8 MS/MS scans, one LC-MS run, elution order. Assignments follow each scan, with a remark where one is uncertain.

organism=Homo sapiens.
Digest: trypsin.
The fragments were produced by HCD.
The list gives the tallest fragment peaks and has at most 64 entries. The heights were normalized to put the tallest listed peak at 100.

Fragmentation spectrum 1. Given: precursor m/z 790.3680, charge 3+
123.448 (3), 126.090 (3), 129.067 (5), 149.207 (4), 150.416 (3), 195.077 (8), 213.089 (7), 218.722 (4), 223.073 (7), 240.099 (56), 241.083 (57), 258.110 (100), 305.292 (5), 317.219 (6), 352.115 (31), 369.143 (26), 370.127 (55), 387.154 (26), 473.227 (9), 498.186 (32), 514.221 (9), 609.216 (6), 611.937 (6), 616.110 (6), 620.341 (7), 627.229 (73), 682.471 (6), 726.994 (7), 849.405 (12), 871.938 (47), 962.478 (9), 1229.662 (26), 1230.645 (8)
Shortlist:
1. (-17.03)-QEEQEPTGEEPAVLGGDKESTR 90%
What each peak is: a2 (213.09), b2-H2O (223.07), EQ-H2O internal (240.10), b2 (241.08), EQ internal (258.11), b3-H2O (352.12), EEQ-H2O internal (369.14), b3 (370.13), EEQ internal (387.15), b4 (498.19), PTGEE internal (514.22), b5-H2O (609.22), y5 (620.34), b5 (627.23), y8 (849.41), y17^2 (871.94), y12 (1229.66)

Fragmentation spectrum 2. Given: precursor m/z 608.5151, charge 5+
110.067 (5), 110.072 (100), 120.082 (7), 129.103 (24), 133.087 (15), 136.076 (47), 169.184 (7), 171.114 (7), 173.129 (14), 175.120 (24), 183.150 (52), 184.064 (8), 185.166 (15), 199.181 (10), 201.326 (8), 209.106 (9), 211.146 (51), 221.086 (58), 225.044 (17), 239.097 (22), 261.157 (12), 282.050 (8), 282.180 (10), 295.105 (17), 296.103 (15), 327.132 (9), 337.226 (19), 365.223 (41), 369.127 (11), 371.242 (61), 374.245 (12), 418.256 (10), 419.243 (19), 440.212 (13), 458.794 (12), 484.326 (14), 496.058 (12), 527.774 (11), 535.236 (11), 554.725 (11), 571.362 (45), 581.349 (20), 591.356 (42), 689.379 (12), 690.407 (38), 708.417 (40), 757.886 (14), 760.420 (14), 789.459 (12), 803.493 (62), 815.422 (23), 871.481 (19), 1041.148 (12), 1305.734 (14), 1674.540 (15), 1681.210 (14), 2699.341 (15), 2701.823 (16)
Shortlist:
1. LPLAHGSLLM(+15.99)MNHPTNTHWYHSLPVR 50%
2. LPLAHGSLLMM(+15.99)NHPTNTHWYHSLPVR 40%
What each peak is for the first candidate: immonium H (110.07), immonium Y (136.08), y1 (175.12), a2 (183.15), AH internal (209.11), b2 (211.15), PLA internal (282.18), y3 (371.24), PLAH internal (419.24), y4 (484.33), y5 (571.36), y6-H2O (690.41), y6 (708.42), b8 (789.46), b15^2 (815.42), y7 (871.48)

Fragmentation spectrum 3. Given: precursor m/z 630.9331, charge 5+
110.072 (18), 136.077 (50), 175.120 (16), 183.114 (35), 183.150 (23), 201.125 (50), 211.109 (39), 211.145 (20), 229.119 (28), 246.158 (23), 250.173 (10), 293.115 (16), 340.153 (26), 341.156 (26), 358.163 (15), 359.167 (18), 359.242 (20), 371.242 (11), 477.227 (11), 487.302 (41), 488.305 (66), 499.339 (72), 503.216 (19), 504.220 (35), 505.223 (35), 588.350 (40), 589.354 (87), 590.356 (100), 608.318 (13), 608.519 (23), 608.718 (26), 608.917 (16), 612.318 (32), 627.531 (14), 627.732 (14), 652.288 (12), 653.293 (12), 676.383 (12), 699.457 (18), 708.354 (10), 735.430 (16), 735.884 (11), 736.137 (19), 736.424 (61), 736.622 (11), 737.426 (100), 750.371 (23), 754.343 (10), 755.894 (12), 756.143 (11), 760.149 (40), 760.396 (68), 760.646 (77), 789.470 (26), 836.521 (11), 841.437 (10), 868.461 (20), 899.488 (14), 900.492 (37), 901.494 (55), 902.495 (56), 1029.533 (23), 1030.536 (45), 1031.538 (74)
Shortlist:
1. LPLAHGSLLMMNHPTNTHWYHSLPVRK 90%
What each peak is: immonium H (110.07), immonium Y (136.08), a2 (183.15), b2 (211.15), y4^2 (250.17), y4 (499.34), b6 (589.35), y26^5 (608.32), y26^5+i (608.52), y26^5+2i (608.72), y26^5+3i (608.92), parent-NH3^5 (627.53), parent-NH3^5+i (627.73), b7 (676.38), y6 (699.46), y18^3 (750.37), y12-H2O^2 (760.40), b8 (789.47), y7 (836.52), y14^2 (868.46)

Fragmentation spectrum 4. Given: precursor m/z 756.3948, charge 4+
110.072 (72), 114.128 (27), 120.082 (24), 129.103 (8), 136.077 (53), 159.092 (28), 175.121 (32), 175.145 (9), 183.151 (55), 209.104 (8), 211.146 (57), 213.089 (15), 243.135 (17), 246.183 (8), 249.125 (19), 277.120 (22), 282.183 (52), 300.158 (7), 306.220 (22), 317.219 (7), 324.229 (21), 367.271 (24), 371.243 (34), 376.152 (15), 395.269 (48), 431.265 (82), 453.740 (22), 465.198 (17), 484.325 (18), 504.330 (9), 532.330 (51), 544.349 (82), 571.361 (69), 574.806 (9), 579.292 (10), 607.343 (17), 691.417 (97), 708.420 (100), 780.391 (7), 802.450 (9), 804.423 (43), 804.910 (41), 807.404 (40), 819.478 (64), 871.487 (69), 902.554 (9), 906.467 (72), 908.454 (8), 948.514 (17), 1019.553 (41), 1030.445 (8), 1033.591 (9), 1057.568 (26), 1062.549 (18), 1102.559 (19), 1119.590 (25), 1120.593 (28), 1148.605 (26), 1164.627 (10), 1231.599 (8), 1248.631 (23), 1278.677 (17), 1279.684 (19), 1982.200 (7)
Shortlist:
1. LPLAHGSLLMMNHPTNTHWYHSLPVR 98%
What each peak is: immonium H (110.07), immonium Y (136.08), immonium W (159.09), y1 (175.12), a2 (183.15), AH internal (209.10), b2 (211.15), PLA internal (282.18), b3-H2O (306.22), b3 (324.23), a4 (367.27), y3 (371.24), b4 (395.27), y4 (484.33), a5 (504.33), b5 (532.33), y5 (571.36), y6 (708.42), y13^2 (804.42), y7 (871.49), b9 (902.55), b17-NH3^2 (906.47), b10 (1033.59), y8 (1057.57), b11 (1164.63), b12 (1278.68), b12+i (1279.68)

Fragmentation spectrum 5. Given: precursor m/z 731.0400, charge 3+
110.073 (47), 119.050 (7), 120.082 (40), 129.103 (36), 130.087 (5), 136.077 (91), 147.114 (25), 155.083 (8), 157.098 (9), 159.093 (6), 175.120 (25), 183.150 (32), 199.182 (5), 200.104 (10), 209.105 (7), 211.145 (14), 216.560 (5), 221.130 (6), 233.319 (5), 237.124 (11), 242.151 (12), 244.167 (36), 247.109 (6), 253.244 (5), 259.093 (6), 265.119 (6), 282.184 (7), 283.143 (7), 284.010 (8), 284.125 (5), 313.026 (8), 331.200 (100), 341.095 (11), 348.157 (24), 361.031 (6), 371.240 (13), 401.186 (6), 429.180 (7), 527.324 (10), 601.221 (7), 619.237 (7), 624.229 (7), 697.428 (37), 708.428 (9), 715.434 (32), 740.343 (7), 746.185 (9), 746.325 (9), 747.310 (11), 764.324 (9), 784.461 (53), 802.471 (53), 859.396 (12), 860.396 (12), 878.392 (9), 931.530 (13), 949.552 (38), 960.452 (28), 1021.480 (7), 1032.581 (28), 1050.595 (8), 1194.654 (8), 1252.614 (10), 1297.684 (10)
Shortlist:
1. QATYGDAGLTYTFSGLTLSPK 90%
What each peak is: immonium F (120.08), y1-H2O (129.10), y1-NH3 (130.09), immonium Y (136.08), y1 (147.11), y3-H2O^2 (157.10), b2 (200.10), TY-CO internal (237.12), AGL internal (242.15), y2 (244.17), TY-H2O internal (247.11), TY internal (265.12), b3-H2O (283.14), b3-NH3 (284.13), y3 (331.20), y5-H2O (527.32), b6-NH3 (619.24), y7-H2O (697.43), y7 (715.43), b8-H2O (746.33), b8-NH3 (747.31), b8 (764.32), y8-H2O (784.46), y8 (802.47), b9-H2O (859.40), b9-H2O+i (860.40), y9-H2O (931.53), y9 (949.55), b10-H2O (960.45), y10-H2O (1032.58), y10 (1050.60), y12-NH3 (1297.68)

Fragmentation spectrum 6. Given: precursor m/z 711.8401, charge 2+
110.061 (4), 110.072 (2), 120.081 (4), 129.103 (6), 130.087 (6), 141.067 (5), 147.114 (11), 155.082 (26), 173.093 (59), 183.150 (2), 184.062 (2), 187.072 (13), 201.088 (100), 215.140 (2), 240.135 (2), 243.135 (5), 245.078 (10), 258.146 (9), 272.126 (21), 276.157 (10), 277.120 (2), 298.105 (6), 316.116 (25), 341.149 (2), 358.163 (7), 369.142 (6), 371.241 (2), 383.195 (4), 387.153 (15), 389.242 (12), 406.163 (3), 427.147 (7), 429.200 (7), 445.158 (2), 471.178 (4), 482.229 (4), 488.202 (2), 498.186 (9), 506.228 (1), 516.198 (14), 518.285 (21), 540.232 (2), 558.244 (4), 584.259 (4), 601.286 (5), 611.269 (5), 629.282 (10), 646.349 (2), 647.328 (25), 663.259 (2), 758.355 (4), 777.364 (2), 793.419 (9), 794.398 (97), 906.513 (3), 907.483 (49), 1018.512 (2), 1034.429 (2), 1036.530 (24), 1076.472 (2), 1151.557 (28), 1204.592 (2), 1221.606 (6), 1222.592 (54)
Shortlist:
1. AEADEIFQ(+0.98)ELEK 99%
What each peak is: immonium F (120.08), y1-H2O (129.10), y1-NH3 (130.09), y1 (147.11), a2 (173.09), AD internal (187.07), b2 (201.09), EI-CO internal (215.14), EI internal (243.14), DE internal (245.08), y2-H2O (258.15), b3 (272.13), y2 (276.16), FQ(+0.98) internal (277.12), EAD-H2O internal (298.11), EAD internal (316.12), DEI internal (358.16), b4-H2O (369.14), b4 (387.15), y3 (389.24), FQ(+0.98)E internal (406.16), ADEI internal (429.20), EADE internal (445.16), a5 (488.20), b5-H2O (498.19), b5 (516.20), y4 (518.29), a6 (601.29), b6-H2O (611.27), b6 (629.28), y5 (647.33), y6-NH3 (777.36), y6 (794.40), y7 (907.48), y8-H2O (1018.51), b9 (1034.43), y8 (1036.53), y9 (1151.56), y10-H2O (1204.59), y10 (1222.59)

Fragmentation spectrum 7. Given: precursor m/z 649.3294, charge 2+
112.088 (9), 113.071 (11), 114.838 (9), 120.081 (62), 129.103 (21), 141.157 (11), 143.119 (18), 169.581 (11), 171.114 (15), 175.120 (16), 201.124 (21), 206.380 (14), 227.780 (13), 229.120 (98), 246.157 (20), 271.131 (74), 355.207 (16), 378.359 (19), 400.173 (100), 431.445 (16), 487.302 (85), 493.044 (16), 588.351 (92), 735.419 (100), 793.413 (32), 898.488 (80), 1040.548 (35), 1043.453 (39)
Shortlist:
1. (+42.01)-EVEYFTGALAR 99%
What each peak is: immonium R-NH3 (112.09), immonium F (120.08), y1 (175.12), VE-CO internal (201.12), VE internal (229.12), y2 (246.16), b2 (271.13), b3 (400.17), y5 (487.30), y6 (588.35), y7 (735.42), y8 (898.49)

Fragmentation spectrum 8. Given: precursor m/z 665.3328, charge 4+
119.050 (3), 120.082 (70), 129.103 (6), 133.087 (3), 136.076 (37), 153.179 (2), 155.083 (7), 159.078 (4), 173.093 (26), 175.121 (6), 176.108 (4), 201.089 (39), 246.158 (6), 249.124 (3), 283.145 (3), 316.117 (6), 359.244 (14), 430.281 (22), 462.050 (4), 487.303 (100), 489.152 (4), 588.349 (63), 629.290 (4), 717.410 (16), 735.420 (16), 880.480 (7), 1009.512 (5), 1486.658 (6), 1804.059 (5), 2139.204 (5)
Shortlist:
1. AEADEIFQELEKEVEYFTGALAR 90%
What each peak is: immonium F (120.08), immonium Y (136.08), TG internal (159.08), a2 (173.09), y1 (175.12), b2 (201.09), y2 (246.16), FT internal (249.12), EAD internal (316.12), y3 (359.24), y4 (430.28), y5 (487.30), y6 (588.35), y7-H2O (717.41), y7 (735.42), y8-H2O (880.48), y9-H2O (1009.51)